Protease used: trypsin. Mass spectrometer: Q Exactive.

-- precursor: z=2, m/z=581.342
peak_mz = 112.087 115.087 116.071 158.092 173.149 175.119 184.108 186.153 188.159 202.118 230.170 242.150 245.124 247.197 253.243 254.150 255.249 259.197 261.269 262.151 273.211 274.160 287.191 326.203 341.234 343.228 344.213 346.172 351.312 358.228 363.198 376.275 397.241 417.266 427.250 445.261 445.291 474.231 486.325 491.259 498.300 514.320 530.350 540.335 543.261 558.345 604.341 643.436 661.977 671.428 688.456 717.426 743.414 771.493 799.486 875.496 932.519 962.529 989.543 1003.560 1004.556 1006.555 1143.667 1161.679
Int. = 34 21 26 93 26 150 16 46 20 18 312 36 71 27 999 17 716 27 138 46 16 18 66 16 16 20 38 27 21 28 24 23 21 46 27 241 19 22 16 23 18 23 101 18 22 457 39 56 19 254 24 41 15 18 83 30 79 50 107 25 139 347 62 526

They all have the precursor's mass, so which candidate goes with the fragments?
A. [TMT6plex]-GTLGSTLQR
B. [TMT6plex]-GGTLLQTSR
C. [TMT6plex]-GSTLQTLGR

Candidate B, [TMT6plex]-GGTLLQTSR.

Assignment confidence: firm
Identified fragments: precursor (1161.679); b4 (558.345); tag ion (230.170); b5 (671.428); b3 (445.261); y1 (175.119); a4 (530.350); y1-NH3 (158.092); b6 (799.486); y2-NH3 (245.124); b1 (287.191); a5 (643.436); a3 (417.266); y2 (262.151); y6 (717.426); y5 (604.341); b2 (344.213); R-NH3 immonium (112.087); y8 (875.496); b3-H2O (427.250); y3-NH3 (346.172); a1 (259.197); y3 (363.198); y4 (491.259); y4-NH3 (474.231); a6 (771.493); b4-H2O (540.335); b2-H2O (326.203)